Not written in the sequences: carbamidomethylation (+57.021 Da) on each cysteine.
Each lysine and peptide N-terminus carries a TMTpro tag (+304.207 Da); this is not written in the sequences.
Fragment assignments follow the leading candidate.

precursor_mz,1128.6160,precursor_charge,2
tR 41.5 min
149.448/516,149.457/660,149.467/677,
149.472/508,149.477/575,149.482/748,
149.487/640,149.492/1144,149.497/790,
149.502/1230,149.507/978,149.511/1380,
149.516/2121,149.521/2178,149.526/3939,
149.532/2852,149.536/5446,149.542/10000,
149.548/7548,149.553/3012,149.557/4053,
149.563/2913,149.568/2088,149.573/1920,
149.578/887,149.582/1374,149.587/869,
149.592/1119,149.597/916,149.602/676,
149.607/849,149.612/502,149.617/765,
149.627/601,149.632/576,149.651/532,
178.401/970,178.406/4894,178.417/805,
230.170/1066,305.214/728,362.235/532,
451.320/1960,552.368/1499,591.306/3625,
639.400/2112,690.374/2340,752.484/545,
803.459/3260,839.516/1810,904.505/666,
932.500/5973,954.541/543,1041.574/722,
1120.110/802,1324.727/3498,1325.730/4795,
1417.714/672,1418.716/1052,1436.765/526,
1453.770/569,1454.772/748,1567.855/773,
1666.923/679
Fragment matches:
451.32: y1 +K
552.37: y2 +T
639.40: y3 +S
752.48: y4 +L
839.52: y5 +S
954.54: y6 +D
1041.57: y7 +S
1324.73: y10 +PVS
1453.77: y11 +E
362.24: b1 +G
591.31: b4 +GGD
690.37: b5 +V
803.46: b6 +L
932.50: b7 +E
1417.71: b12
904.51: a7
1120.11: precursor-17^2+
305.21: tag ion
1325.73: y10 M+1
1418.72: b12 M+1
1454.77: y11 M+1
Candidate: GGGDVLEPVSSDSLSTK
Confidence: almost certain, 99%
Precursor mass error: +1.4 ppm
Share of listed intensity explained: 33%
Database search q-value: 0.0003
Organism: Homo sapiens
Precursor neutral mass: 2255.217 Da
Residues the ladder does not order: G2-D4, P8-S10

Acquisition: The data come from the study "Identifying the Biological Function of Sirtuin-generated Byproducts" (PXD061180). The sample was sourced from Homo sapiens. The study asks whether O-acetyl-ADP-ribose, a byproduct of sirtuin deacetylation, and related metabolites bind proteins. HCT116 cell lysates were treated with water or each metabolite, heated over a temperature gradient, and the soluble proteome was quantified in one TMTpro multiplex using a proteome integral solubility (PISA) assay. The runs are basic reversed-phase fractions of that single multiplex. Experimental condition: strain: HCT116; material: cell lysate; extract: soluble fraction after 48-58 °C heat gradient; multiplexed treatments: water control, O-acetyl-ADP-ribose, ADP-ribose, nicotinamide, NAD, AMP (1 mM each). Protein digestion was performed with trypsin. The instrument was Orbitrap Fusion Lumos, and the fragmentation method was HCD.